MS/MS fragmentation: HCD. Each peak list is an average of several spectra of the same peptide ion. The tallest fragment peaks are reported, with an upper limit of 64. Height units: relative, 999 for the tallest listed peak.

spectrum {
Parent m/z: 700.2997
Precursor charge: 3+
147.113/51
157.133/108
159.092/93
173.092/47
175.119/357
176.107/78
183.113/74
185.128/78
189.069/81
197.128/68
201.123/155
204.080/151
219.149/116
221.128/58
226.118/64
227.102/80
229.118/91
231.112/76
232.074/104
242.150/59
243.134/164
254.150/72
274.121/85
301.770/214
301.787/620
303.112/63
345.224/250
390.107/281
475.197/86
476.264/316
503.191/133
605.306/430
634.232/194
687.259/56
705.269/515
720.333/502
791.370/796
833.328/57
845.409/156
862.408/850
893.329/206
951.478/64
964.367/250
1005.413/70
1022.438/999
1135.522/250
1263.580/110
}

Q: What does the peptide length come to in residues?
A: 20 residues long.

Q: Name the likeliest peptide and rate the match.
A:
1. C[Carbamidomethyl]GGDIMAMGALC[Carbamidomethyl]AADEMGLR, confident

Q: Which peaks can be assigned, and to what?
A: 157.133 -> int AL-CO; 175.119 -> y1+; 185.128 -> int AL; 189.069 -> int MG; 201.123 -> int DI-CO; 204.080 -> int C[Carbamidomethyl]A-CO; 229.118 -> int DI; 232.074 -> int C[Carbamidomethyl]A; 242.150 -> int GAL; 274.121 -> int LC[Carbamidomethyl]; 303.112 -> int C[Carbamidomethyl]AA; 345.224 -> y3+; 390.107 -> b4+; 475.197 -> a5+; 476.264 -> y4+; 503.191 -> b5+; 605.306 -> y5+; 634.232 -> b6+; 687.259 -> b7-H2O+; 705.269 -> b7+; 720.333 -> y6+; 791.370 -> y7+; 862.408 -> y8+; 893.329 -> b9+; 964.367 -> b10+; 1005.413 -> y9-NH3+; 1022.438 -> y9+; 1135.522 -> y10+; 1263.580 -> y12+